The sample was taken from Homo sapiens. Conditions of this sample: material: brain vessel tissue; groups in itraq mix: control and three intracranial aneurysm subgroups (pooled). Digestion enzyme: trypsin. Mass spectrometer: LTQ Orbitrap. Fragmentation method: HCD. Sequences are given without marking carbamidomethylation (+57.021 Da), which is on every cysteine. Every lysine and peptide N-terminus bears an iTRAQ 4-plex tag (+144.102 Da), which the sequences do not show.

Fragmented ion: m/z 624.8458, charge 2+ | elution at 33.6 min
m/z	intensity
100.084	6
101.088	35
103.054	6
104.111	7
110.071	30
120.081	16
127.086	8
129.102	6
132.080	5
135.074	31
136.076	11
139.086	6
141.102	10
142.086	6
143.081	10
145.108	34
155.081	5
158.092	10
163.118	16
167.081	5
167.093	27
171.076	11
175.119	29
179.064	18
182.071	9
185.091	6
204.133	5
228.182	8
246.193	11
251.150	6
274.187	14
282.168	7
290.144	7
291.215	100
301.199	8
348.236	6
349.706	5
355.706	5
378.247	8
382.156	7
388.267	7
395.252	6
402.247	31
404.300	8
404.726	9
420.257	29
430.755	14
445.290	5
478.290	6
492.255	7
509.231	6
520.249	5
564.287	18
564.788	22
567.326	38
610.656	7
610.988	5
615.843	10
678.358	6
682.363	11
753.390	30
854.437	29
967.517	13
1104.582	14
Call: HLTGEFEK (very high)
Modified residues: only the fixed ones; Calculated mass: 1247.6754 Da; Intensity explained: 46%; Bonds covered: 6 of 7; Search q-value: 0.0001; From protein: GTP-binding nuclear protein Ran (RAN, P62826); Location: 30-37; Organism: Homo sapiens; Neutral mass: 1247.677 Da
Peak identities:
y1	291.215
y3	567.326
whole tag	145.108
y2-H2O	402.247
imm(H)	110.071
y5	753.390
y6	854.437
y2	420.257
imm(F)	120.081
y1-NH3	274.187
y7	967.517
b5	682.363
prec-H2O++	615.843
b1	282.168
b3-H2O	478.290
b2	395.252
y4-H2O	678.358